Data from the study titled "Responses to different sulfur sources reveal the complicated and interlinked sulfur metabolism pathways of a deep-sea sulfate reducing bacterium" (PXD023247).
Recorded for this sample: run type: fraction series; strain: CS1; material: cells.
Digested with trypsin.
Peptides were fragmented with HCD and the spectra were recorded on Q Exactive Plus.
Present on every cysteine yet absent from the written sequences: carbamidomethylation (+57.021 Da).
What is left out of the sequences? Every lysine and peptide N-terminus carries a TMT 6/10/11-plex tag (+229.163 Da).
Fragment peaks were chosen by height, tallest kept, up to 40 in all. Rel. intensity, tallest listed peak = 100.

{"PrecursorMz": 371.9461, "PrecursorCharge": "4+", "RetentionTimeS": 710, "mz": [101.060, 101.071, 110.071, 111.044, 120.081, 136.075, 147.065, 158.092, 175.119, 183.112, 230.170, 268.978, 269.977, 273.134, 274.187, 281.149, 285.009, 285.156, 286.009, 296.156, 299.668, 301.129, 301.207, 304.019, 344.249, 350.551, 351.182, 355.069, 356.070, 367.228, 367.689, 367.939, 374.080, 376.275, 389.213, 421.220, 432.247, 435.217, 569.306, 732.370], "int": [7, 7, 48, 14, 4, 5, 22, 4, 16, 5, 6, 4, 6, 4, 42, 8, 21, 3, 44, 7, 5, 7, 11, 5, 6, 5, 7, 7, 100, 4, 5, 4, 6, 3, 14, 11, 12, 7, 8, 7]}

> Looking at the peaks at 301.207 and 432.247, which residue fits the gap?
With a residue mass of 131.040, methionine (M) matches the gap of 131.040.

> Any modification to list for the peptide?
No, nothing to report.

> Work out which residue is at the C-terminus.
Arginine [R].

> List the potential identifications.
{"AMHYHQVDVR": "high"}

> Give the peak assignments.
101.071 -> imm Q, 110.071 -> imm H, 136.075 -> imm Y, 158.092 -> y1-NH3, 175.119 -> y1, 230.170 -> whole tag, 274.187 -> y2, 285.156 -> b3++, 299.668 -> y5-H2O++, 301.207 -> b1, 367.689 -> precursor-NH3++++, 367.939 -> precursor-NH3++++ iso1, 389.213 -> y3, 432.247 -> b2, 435.217 -> b5++, 569.306 -> b3, 732.370 -> b4

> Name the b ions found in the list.
b1, b2, b3, b4 and b5.

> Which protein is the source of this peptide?
Malate synthase G (glcB, A0ABX6NK01), residues 551 to 560.

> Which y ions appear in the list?
y1, y2 and y3.

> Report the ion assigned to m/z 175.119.
At m/z 175.119: y1, corresponding to the last residue (R), charge 1+.